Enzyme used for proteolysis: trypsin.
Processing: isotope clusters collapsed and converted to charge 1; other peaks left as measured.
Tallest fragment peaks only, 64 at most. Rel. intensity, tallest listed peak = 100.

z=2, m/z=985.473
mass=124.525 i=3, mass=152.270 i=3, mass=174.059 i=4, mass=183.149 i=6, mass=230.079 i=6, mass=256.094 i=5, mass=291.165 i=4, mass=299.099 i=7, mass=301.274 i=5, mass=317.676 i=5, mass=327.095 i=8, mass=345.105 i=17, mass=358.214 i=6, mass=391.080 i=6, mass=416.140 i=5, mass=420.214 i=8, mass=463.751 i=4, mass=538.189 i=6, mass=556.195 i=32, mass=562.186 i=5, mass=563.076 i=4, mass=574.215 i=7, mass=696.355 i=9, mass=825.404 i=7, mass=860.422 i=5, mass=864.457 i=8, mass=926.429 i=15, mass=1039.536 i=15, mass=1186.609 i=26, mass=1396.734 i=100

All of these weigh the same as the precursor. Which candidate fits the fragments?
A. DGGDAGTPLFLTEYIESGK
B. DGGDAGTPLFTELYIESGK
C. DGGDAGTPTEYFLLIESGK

Final answer: A, DGGDAGTPLFLTEYIESGK.

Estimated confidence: 99%
Marked peaks:
ion	m/z
b3	230.079
y3	291.165
b4-H2O	327.095
b4	345.105
int PLF	358.214
b5	416.140
y4	420.214
b7-H2O	556.195
b7	574.215
y6	696.355
y7	825.404
y8	926.429
y9	1039.536
y10	1186.609
y12	1396.734